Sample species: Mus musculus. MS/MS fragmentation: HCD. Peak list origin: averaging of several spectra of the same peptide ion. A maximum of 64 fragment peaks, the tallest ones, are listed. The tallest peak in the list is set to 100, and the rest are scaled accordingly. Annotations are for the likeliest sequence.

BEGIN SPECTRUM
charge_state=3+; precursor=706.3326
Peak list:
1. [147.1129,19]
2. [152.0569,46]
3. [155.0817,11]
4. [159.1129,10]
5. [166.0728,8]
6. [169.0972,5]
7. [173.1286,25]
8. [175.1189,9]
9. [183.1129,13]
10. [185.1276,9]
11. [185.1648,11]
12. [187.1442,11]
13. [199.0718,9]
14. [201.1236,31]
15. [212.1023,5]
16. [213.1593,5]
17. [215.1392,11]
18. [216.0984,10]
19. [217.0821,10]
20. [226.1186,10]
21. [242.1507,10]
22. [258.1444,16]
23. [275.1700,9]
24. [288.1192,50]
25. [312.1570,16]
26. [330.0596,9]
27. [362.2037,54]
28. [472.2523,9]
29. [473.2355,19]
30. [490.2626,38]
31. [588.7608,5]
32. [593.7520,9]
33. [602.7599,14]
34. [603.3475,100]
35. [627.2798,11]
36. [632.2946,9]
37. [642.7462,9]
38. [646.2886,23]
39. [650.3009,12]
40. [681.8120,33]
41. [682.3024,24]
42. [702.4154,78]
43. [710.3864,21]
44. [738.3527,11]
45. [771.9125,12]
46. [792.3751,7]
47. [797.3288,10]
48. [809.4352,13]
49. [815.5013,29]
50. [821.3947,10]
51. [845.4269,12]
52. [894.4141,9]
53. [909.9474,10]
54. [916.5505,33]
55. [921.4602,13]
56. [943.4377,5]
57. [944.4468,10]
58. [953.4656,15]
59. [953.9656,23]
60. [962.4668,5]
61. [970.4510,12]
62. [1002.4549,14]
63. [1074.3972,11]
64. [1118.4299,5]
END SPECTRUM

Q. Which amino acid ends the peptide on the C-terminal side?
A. Residue: lysine (K).

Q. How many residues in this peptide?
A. Peptide length = 19 residues.

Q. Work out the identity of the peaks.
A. {"y_1+": 147.1129, "y_2+": 275.1700, "y_3+": 362.2037, "y_4+": 490.2626, "y_5+": 603.3475, "y_6+": 702.4154, "y_7+": 815.5013, "y_8+": 916.5505, "y_16++": 894.4141, "y_18++": 1002.4549, "b_2+": 201.1236, "y_2-NH3+": 258.1444, "y_4-H2O+": 472.2523, "y_4-NH3+": 473.2355, "y_15-H3PO4++": 771.9125, "y_16-H3PO4++": 845.4269, "y_17-H3PO4++": 909.9474, "y_18-H3PO4++": 953.4656, "y_18-CH4SO++": 970.4510, "b_2-H2O+": 183.1129, "b_3-H2O+": 312.1570, "b_12-H3PO4++": 602.7599, "b_12-H2O++": 642.7462, "a_2+": 173.1286, "internal LV-CO": 185.1648, "internal TL-CO": 187.1442, "internal SE-H2O": 199.0718, "internal LV": 213.1593, "internal TL": 215.1392, "internal QS": 216.0984, "internal SE": 217.0821, "internal LQ": 242.1507, "y_18-H3PO4++ M+1": 953.9656}

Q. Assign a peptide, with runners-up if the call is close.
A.
1. ISEM[+15.9949]GGKDS[+79.9663]AETLVLQSQK 0.98

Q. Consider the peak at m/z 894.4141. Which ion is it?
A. The signal at m/z 894.4141 corresponds to y_16++, namely the last 16 residues (MGGKDSAETLVLQSQK), charge 2+.

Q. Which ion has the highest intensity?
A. Peak m/z 603.3475 -> y_5+: the last 5 residues (LQSQK), charge 1+.